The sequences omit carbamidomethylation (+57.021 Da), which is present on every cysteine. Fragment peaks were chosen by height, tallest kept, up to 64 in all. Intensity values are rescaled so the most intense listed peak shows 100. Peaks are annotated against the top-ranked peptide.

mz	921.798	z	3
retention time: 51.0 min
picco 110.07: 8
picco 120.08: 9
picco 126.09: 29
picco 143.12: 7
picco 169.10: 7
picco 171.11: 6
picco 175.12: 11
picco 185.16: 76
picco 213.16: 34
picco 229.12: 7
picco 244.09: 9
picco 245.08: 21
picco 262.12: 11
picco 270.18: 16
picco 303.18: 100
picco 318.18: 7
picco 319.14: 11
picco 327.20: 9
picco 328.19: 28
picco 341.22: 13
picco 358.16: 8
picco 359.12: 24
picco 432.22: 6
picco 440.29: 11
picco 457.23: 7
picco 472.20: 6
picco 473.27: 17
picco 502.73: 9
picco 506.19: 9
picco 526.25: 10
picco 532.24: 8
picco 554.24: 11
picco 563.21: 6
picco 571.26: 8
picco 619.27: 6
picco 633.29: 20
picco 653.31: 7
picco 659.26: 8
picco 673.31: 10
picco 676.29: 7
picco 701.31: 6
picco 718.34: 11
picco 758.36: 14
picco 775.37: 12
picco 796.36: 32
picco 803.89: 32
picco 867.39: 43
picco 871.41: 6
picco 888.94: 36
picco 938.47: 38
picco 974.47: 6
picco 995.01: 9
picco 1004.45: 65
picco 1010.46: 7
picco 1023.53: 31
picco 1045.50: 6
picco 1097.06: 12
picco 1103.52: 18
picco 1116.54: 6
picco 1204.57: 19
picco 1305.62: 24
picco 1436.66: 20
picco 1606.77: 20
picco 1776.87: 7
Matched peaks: y2 303.18 | a2 185.16 | y8 1004.45 | y7 867.39 | y16++ 938.47 | y15++ 888.94 | b2 213.16 | y14++ 803.89 | y6 796.36 | y18++ 1023.53 | imm. K(ac)-NH3 126.09 | b3 328.19 | internal-DEN 359.12 | y11 1305.62 | internal-DE 245.08 | y5 633.29 | y14 1606.77 | y12 1436.66 | y10 1204.57 | y9 1103.52 | internal-VK(+42.01) 270.18 | internal-K(+42.01)GL 341.22 | y19++ 1097.06 | y1 175.12 | internal-NF 262.12 | internal-GIVK(+42.01) 440.29 | internal-NFG 319.14 | b5-NH3 554.24 | b6 718.34 | internal-DENF 506.19 | y8++ 502.73 | internal-EN 244.09 | internal-VK(+42.01)G 327.20 | imm. F 120.08 | y17++ 995.01 | internal-LDE 358.16 | y4 532.24 | imm. H 110.07 | y11++ 653.31 | internal-LD 229.12 | b4 457.23 | imm. K(ac) 143.12 | internal-FGI 318.18 | y15 1776.87 | b8-NH3 871.41 | internal-GI 171.11 | b6-NH3 701.31 | internal-NFGI 432.22
Sequence: VLDENFGIVK(+42.01)GLMTTVHAYTNDQR
Match confidence: firm, 99%
Modified residues: acetylation on K10
Monoisotopic mass: 2762.3698 Da
Matched intensity: 88%
Backbone bonds with an ion: 20 of 23
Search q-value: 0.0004
Protein: Glyceraldehyde-3-phosphate dehydrogenase (gap, Q9Z518)
Location: 164-187
Protein's organism: Streptomyces coelicolor
Precursor neutral mass: 2762.372 Da
Residues the ladder does not order: V1-L2, G11-L12, N21-D22

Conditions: organism=Streptomyces coelicolor. Peptides were generated by digestion with trypsin. Instrument: Q Exactive HF-X, HCD.